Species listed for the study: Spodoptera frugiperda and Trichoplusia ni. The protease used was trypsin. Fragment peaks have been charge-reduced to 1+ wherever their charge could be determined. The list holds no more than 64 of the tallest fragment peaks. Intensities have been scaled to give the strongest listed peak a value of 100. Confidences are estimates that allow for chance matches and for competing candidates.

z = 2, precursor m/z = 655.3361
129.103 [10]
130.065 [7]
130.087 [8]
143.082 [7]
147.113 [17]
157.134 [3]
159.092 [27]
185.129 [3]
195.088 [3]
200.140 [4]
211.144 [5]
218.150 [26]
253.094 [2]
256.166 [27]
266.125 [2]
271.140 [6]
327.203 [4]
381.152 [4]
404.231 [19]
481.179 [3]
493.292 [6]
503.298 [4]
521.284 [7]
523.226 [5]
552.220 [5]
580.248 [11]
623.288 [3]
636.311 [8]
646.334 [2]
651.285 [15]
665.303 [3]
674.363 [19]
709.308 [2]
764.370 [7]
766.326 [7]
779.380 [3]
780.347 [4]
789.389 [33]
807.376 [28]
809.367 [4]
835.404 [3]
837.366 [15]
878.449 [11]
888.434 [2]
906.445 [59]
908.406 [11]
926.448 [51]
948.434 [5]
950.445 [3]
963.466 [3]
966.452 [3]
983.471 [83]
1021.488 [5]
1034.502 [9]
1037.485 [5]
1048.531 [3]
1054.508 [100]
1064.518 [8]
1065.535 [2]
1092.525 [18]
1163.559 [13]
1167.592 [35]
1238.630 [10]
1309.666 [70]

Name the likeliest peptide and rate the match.
1. AAIAGHDGNVWAK: very high

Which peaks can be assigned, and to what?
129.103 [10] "y1-H2O"
130.065 [7] "?"
130.087 [8] "y1-NH3"
143.082 [7] "b2"
147.113 [17] "y1"
157.134 [3] "int. AI-CO"
159.092 [27] "W immonium"
185.129 [3] "int. AI"
195.088 [3] "int. GH"
200.140 [4] "y2-H2O"
211.144 [5] "?"
218.150 [26] "y2"
253.094 [2] "int. HD"
256.166 [27] "b3"
266.125 [2] "int. AGH"
271.140 [6] "int. GNV"
327.203 [4] "b4"
381.152 [4] "int. AGHD"
404.231 [19] "y3"
481.179 [3] "?"
493.292 [6] "a6"
503.298 [4] "y4"
521.284 [7] "b6"
523.226 [5] "?"
552.220 [5] "?"
580.248 [11] "?"
623.288 [3] "?"
636.311 [8] "b7"
646.334 [2] "precursor-H2O 2+"
651.285 [15] "?"
665.303 [3] "?"
674.363 [19] "y6"
709.308 [2] "?"
764.370 [7] "?"
766.326 [7] "?"
779.380 [3] "a9"
780.347 [4] "?"
789.389 [33] "y7"
807.376 [28] "b9"
809.367 [4] "?"
835.404 [3] "?"
837.366 [15] "?"
878.449 [11] "a10"
888.434 [2] "b10-H2O"
906.445 [59] "b10"
908.406 [11] "?"
926.448 [51] "y8"
948.434 [5] "?"
950.445 [3] "?"
963.466 [3] "?"
966.452 [3] "y9-NH3"
983.471 [83] "y9"
1021.488 [5] "?"
1034.502 [9] "?"
1037.485 [5] "y10-NH3"
1048.531 [3] "?"
1054.508 [100] "y10"
1064.518 [8] "?"
1065.535 [2] "?"
1092.525 [18] "b11"
1163.559 [13] "b12"
1167.592 [35] "y11"
1238.630 [10] "y12"
1309.666 [70] "precursor"

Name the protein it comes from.
Profilin (LOC118273211, I7G0X7, Spodoptera frugiperda), residues 20 to 32 (other genes whose proteins hold it: 1).